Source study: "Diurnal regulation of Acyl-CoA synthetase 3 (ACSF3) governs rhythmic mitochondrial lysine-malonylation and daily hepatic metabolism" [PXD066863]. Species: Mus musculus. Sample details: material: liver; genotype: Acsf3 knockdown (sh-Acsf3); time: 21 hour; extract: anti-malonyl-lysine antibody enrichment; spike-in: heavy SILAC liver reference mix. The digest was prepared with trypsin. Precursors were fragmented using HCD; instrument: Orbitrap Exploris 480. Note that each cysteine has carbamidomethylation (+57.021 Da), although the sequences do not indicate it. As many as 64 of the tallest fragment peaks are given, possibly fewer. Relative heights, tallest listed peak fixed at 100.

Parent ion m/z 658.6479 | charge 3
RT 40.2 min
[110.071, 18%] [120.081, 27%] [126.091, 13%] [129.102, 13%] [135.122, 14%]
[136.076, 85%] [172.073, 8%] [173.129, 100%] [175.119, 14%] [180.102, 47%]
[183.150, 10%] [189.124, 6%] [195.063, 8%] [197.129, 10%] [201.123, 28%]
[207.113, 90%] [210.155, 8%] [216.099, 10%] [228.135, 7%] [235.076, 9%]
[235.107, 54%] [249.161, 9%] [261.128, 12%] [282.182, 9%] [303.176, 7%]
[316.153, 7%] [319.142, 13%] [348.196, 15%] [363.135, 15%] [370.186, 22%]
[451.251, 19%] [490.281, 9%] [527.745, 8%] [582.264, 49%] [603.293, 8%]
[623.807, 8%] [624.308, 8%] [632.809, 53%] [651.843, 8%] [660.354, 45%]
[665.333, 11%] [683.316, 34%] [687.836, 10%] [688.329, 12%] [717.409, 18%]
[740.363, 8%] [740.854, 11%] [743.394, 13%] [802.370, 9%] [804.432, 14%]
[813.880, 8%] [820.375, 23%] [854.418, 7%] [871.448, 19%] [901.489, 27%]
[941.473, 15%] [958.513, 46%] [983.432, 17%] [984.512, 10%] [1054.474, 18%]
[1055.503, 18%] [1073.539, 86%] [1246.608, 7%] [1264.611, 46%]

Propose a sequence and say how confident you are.
AYLM(ox)SQPLAYHTPDCGK(+6)
How sure: near certain, 99%

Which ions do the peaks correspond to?
110.071 is H immonium, 135.122 is y1-H2O+, 136.076 is Y immonium, 207.113 is a2+, 210.155 is y2+, 216.099 is int SQ, 235.076 is int M(ox)S, 235.107 is b2+, 261.128 is int LM(ox), 282.182 is int PLA, 348.196 is b3+, 363.135 is int M(ox)SQ, 370.186 is y3+, 527.745 is y9++, 582.264 is b5+, 623.807 is y11-H2O++, 624.308 is y11-H2O++ isotope, 632.809 is y11++, 683.316 is y6+, 687.836 is b12-H2O++, 688.329 is b12-NH3++, 740.363 is y13++, 802.370 is y7-H2O+, 813.880 is y14++, 820.375 is y7+, 983.432 is y8+, 1054.474 is y9+, 1246.608 is y11-H2O+, 1264.611 is y11+

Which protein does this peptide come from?
Betaine--homocysteine S-methyltransferase 1 (Bhmt, O35490), residues 242 to 258.

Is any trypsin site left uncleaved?
The peptide contains none.

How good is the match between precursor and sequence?
Calculated m/z 658.6446 implies an error of +5.1 ppm.